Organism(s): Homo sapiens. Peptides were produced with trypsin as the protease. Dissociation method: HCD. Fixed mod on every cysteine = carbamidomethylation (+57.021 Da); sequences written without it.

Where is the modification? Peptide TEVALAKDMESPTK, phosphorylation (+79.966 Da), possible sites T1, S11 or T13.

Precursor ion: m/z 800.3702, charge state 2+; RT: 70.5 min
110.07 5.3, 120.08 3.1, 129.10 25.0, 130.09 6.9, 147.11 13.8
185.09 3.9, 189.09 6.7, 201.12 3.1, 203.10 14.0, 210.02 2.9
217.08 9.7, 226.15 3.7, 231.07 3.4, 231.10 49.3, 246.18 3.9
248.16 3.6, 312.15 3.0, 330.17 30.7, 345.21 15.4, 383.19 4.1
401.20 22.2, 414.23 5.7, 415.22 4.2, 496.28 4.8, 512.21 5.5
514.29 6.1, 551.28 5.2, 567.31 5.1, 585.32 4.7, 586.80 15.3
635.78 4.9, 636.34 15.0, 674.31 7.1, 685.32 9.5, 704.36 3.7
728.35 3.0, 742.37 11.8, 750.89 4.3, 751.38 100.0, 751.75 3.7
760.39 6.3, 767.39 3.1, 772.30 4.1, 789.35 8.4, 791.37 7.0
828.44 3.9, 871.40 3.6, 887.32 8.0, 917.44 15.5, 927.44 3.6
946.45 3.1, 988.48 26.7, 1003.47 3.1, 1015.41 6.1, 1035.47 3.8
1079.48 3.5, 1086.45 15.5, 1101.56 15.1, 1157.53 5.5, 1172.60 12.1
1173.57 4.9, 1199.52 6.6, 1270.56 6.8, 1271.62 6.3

Position of the modification: S11. Written out: TEVALAKDMES[Phospho]PTK. The observation of y2 at 248.16 and y3 at 345.21 is consistent with S11 and inconsistent with T13. b2 at 231.10, b3 at 330.17 and b4 at 401.20: consistent with S11, not with T1.

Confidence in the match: high, 99%
Peak labels:
* 751.38 = prec-H3PO4²⁺
* 231.10 = b2
* 330.17 = b3
* 988.48 = y9-H3PO4
* 129.10 = y1-H2O
* 401.20 = b4
* 917.44 = y8-H3PO4
* 1086.45 = y9
* 345.21 = y3
* 586.80 = y11-H3PO4²⁺
* 1101.56 = y10-H3PO4
* 636.34 = y12-H3PO4²⁺
* 203.10 = a2
* 147.11 = y1
* 1172.60 = y11-H3PO4
* 685.32 = y12²⁺
* 789.35 = y7-H3PO4
* 887.32 = y7
* 674.31 = y6-H3PO4
* 791.37 = prec-H2O²⁺
* 130.09 = y1-NH3
* 1270.56 = y11
* 1199.52 = y10
* 514.29 = b5
* 1015.41 = y8
* 414.23 = y4-H3PO4
* 1157.53 = b11-H3PO4
* 512.21 = y4
* 551.28 = y10-H3PO4²⁺
* 567.31 = b6-H2O
* 635.78 = y11²⁺
* 496.28 = b5-H2O
* 585.32 = b6
* 383.19 = b4-H2O
* 772.30 = y6
* 828.44 = b8
* 248.16 = y2
* 312.15 = b3-H2O